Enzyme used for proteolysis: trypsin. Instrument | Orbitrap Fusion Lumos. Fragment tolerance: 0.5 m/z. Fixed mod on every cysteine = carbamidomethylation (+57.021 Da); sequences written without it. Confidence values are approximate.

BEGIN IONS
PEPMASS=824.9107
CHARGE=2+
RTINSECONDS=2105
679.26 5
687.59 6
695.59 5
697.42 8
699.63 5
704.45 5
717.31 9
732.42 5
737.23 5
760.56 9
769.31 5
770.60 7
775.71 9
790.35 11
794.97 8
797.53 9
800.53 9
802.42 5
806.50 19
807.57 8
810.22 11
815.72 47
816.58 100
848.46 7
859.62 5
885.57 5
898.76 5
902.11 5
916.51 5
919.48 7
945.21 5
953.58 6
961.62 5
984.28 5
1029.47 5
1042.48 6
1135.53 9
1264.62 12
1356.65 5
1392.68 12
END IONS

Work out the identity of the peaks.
[(815.72, "precursor-18(2+)"), (1392.68, "y11"), (1264.62, "y10"), (1135.53, "y9"), (717.31, "y5"), (919.48, "y7"), (848.46, "y6"), (1042.48, "b9-18"), (1356.65, "b11-18")]

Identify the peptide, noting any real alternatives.
QKKESEAMQWQQK
ID confidence: 0.99

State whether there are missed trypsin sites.
2 in total, after K2 and K3.

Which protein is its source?
Moesin (MSN, A0ABM5EVX4), residues 436 to 448.

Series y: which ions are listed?
y5, y6, y7, y9, y10 and y11.

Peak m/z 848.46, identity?
mz=848.46; ion=y6; description=the last 6 residues (MQWQQK), charge 1+